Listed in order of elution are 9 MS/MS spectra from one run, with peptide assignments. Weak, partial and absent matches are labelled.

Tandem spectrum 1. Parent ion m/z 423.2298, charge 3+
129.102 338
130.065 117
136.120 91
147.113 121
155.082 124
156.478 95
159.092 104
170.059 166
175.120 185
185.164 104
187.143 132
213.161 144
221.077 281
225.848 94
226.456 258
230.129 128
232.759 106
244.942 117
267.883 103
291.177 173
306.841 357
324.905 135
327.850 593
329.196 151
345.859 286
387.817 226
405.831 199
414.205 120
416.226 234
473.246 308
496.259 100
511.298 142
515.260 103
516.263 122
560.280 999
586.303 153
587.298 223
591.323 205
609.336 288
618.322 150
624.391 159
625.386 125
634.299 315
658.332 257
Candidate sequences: {"VGHTTLVSGSGPR": 0.99}
Formula: C53H90N18O18 | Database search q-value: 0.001 | Measured neutral mass: 1266.668 Da
What each peak is:
175.120  y1
329.196  y3
416.226  y4
473.246  y5
560.280  y6
496.259  b5
609.336  b6
591.323  b6-H2O
129.102  a2

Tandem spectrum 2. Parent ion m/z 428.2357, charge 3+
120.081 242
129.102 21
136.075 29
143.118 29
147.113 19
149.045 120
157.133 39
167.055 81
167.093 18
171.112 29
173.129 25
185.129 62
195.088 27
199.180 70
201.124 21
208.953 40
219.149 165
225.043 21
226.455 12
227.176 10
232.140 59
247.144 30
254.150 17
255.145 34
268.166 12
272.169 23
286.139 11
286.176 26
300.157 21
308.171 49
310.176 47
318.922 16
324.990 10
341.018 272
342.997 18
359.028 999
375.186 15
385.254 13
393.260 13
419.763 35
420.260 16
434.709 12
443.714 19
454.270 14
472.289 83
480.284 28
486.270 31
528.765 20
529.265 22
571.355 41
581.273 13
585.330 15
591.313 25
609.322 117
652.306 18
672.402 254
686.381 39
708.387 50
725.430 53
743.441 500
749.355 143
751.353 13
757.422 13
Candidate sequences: {"LLLGHPAYADGR": 0.90}
Formula: C58H91N17O16 | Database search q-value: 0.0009 | Measured neutral mass: 1281.685 Da
What each peak is:
232.140  y2
581.273  y5
652.306  y6
749.355  y7
375.186  y7(2+)
443.714  y8(2+)
528.765  y10(2+)
227.176  b2
434.709  y8-H2O(2+)
199.180  a2
136.075  imm. Y
529.265  y10(2+)+i

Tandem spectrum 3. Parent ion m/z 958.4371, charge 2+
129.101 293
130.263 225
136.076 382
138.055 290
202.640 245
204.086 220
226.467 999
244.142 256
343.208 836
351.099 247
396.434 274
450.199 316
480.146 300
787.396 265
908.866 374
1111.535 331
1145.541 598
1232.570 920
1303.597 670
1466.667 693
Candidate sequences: {"TGYQYASGETAETVDPAR": 0.90}
Formula: C81H122N22O32 | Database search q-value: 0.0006 | Measured neutral mass: 1914.860 Da
What each peak is:
343.208  y3
787.396  y7
1145.541  y11
1232.570  y12
1303.597  y13
1466.667  y14
450.199  b4
136.076  imm. Y

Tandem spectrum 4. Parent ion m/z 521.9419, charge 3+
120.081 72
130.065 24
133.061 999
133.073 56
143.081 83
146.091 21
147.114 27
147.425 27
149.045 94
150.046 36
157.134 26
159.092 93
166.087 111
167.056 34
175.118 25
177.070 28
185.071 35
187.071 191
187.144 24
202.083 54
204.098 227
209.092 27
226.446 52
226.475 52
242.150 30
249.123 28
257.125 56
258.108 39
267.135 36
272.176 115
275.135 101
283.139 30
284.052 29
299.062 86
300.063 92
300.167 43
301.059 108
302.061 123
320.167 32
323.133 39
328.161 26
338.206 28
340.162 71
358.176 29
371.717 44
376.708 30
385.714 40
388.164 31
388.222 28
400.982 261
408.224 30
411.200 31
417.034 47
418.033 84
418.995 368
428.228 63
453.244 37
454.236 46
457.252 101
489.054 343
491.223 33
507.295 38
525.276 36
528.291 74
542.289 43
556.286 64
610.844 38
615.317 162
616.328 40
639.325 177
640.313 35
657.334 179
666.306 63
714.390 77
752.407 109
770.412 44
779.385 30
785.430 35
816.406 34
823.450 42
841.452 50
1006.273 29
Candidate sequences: {"EDVPPGALAVSAGPQR": 0.90}
Formula: C67H110N20O23 | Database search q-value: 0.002 | Measured neutral mass: 1562.804 Da
What each peak is:
175.118  y1
457.252  y4
528.291  y5
615.317  y6
714.390  y7
785.430  y8
610.844  y13(2+)
666.306  b7
779.385  b8

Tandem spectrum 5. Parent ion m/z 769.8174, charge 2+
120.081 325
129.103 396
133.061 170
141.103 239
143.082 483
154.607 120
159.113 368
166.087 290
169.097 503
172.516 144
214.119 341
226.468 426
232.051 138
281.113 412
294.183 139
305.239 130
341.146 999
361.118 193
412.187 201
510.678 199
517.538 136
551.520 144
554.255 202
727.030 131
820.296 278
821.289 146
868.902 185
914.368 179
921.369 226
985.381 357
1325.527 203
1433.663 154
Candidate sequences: {"AAAPAGDPTGGM[+15.9949]GGMDF": 0.60, "AAAPAGDPTGGMGGM[+15.9949]DF": 0.30}
Localization is not certain.
Measured neutral mass: 1537.620 Da
What each peak is for the leading candidate:
166.087  y1
281.113  y2
985.381  y10
1325.527  y14
143.082  b2
214.119  b3
554.255  b7
341.146  int. PAGD
361.118  int. GGMD
120.081  imm. F

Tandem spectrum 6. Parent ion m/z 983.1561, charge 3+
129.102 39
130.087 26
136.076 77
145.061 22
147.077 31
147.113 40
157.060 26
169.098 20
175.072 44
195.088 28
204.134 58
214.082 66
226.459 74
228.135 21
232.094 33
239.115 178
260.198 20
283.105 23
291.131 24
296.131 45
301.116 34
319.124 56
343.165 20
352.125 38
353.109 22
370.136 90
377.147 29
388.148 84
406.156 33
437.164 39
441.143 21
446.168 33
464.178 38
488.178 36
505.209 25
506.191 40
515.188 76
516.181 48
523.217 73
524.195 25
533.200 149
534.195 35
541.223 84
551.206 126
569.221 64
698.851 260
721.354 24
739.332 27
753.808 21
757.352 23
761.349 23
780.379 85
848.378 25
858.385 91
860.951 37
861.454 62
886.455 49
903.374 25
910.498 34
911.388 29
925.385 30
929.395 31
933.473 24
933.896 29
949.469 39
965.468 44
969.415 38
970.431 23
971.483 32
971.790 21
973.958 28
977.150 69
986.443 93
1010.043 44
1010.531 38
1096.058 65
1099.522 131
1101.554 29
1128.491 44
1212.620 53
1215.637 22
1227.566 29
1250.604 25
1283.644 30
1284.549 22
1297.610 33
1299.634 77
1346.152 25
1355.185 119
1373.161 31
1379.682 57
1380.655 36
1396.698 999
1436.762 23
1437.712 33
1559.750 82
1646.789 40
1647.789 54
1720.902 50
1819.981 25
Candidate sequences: {"THGSSSSIGDGAAVGPFTYLRPGTALGADGK": 0.90}
Formula: C127H199N37O44 | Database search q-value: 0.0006 | Measured neutral mass: 2946.446 Da
What each peak is:
147.113  y1
204.134  y2
886.455  y10
1720.902  y17
860.951  y17(2+)
1819.981  y18
910.498  y18(2+)
1010.043  y21(2+)
1096.058  y23(2+)
1355.185  y29(2+)
949.469  y30(3+)
239.115  b2
296.131  b3
757.352  b8
929.395  b10
1128.491  b13
1227.566  b14
129.102  y1-H2O
130.087  y1-NH3
1346.152  y29-H2O(2+)
739.332  b8-H2O
911.388  b10-H2O
1099.522  b23-H2O(2+)
977.150  prec-H2O(3+)
214.082  int. GSS-H2O
228.135  int. AVG
232.094  int. GSS
301.116  int. GDGA
319.124  int. GSSS
136.076  imm. Y
861.454  y17(2+)+i

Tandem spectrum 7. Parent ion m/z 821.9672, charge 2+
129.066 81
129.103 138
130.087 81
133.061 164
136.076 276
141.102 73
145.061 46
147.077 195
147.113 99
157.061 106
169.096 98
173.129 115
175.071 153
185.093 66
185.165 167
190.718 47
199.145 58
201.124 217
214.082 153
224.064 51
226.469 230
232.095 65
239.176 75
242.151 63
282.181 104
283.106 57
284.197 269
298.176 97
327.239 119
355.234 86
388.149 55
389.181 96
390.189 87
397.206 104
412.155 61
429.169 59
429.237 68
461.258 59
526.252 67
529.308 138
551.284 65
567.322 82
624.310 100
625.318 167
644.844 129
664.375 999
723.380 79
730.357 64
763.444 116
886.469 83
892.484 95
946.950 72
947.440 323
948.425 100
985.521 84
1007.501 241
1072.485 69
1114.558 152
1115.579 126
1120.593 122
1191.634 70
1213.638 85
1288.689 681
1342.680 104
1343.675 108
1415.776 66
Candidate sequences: {"IGLAPALDEVPPPTPR": 0.90}
Formula: C75H123N19O22 | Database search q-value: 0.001 | Measured neutral mass: 1641.920 Da
What each peak is:
567.322  y5
664.375  y6
763.444  y7
892.484  y8
1007.501  y9
1120.593  y10
1191.634  y11
1288.689  y12
644.844  y12(2+)
284.197  b3
355.234  b4
1342.680  y13-NH3
327.239  a4
242.151  int. GLA
282.181  int. LAP
397.206  int. PALD
526.252  int. PALDE
625.318  int. PALDEV
1343.675  y13-NH3+i

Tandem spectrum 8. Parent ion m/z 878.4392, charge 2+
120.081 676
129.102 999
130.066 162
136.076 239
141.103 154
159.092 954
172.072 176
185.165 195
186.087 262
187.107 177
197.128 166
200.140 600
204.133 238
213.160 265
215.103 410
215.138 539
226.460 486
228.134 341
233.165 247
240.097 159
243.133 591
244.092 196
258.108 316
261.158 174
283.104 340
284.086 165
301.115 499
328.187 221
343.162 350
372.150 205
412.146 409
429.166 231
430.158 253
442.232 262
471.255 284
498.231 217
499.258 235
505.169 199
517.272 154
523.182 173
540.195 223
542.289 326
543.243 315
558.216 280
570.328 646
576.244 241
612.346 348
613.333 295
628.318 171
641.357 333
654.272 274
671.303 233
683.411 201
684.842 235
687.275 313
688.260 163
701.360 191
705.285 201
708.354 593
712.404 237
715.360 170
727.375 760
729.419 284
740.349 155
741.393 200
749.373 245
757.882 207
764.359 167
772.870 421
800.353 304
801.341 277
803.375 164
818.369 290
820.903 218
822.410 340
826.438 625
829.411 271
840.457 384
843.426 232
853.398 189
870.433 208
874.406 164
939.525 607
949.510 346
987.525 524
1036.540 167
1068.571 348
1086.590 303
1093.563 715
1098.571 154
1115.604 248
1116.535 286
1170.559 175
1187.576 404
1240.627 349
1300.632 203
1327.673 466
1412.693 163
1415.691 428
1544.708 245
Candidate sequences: {"EIWSFGSGYGGNALLGK": 0.99}
Formula: C81H118N20O24 | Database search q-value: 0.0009 | Measured neutral mass: 1754.864 Da
What each peak is:
204.133  y2
729.419  y8
949.510  y10
1036.540  y11
1093.563  y12
1240.627  y13
1327.673  y14
243.133  b2
129.102  y1-H2O
187.107  y2-NH3
712.404  y8-NH3
498.231  b4-H2O
215.138  a2
120.081  imm. F
136.076  imm. Y
159.092  imm. W

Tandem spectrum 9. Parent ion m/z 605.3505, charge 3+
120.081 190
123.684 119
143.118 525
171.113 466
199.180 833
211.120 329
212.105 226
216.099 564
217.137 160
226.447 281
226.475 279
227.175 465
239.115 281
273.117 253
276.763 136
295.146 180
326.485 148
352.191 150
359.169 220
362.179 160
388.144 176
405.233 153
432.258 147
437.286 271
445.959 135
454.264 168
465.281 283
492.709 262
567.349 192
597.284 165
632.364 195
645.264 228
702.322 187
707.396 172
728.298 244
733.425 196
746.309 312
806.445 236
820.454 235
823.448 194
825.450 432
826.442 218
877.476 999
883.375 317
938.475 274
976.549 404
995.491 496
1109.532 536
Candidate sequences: {"AVTPTAALLVGSTSLSVAR": 0.90}
Formula: C79H140N22O26 | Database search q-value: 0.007 | Measured neutral mass: 1813.030 Da
What each peak is:
432.258  y4
733.425  y7
820.454  y8
877.476  y9
976.549  y10
171.113  b2
143.118  a2
454.264  int. PTAAL
567.349  int. PTAALL

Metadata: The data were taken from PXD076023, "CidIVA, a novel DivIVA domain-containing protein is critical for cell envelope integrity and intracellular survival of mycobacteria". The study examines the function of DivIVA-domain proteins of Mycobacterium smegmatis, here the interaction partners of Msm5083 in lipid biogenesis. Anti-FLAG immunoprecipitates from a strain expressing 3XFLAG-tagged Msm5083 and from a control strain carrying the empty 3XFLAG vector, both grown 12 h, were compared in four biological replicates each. Sample conditions: organism: Mycobacterium smegmatis; material: cell lysate immunoprecipitate; treatment: anti-FLAG pull-down; time: 12 h growth. The peptides result from digestion with trypsin. The measurements used orbitrap as the mass spectrometer and HCD for fragmentation.